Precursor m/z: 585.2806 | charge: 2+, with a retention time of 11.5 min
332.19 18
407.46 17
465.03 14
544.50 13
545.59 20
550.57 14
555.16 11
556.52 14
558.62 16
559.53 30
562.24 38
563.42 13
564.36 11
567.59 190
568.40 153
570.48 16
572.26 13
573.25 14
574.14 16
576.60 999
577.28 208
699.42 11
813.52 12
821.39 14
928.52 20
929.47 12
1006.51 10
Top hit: QIDNHTEGQK 0.99
Formula: C47H76N16O19; Calculated mass: 1168.5473 Da; Matched intensity: 56%; Bonds covered: 2 of 9; Residues whose order the peaks leave open: Q1-I2, D3-H5, T6-K10
Identified fragments:
562.24 → y5
563.42 → y5 iso1
576.60 → precursor-H2O^2
928.52 → y8
929.47 → y8 iso1

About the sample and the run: The proteins underwent trypsin digestion. Fragment spectra were generated by CID and measured on LTQ Orbitrap Velos. Fragment m/z values are accurate only to about 0.5.